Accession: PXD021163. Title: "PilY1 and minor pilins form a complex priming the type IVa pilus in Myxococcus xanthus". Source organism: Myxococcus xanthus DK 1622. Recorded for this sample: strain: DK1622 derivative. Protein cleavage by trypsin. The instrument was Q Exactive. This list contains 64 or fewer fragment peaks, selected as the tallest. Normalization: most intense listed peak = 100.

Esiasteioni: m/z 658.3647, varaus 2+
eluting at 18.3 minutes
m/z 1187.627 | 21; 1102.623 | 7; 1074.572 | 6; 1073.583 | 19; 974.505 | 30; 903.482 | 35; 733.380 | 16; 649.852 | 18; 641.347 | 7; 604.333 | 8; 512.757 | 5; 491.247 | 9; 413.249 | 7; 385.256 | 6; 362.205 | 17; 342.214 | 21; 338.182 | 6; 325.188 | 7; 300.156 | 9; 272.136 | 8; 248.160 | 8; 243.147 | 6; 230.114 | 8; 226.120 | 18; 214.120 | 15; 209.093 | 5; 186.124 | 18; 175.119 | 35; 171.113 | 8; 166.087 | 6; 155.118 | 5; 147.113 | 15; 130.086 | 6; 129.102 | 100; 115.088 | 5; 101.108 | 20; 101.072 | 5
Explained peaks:
- y(1), 147.11
- y(2), 248.16
- y(3), 362.21
- y(4), 491.25
- y(5), 604.33
- y(6), 733.38
- y(8), 903.48
- y(9), 974.51
- y(10), 1073.58
- y(11), 1187.63
- b(2), 243.15
- b(3), 342.21
- b(4), 413.25
- y(1)-H2O, 129.10
- y(1)-NH3, 130.09
- b(2)-NH3, 226.12
- b(3)-NH3, 325.19
- a(1), 101.11
- a(4), 385.26
- p-NH3^2, 649.85
- VA internal, 171.11
- NV-CO internal, 186.12
- NV internal, 214.12
- GIE internal, 300.16
Best match: KNVAGIEIENTK
Conf.: confident
Next best: none found
Formula: C56H98N16O20
Precursor error: +0.4 ppm
Species: Myxococcus xanthus
Residues whose order the peaks leave open: G5-I6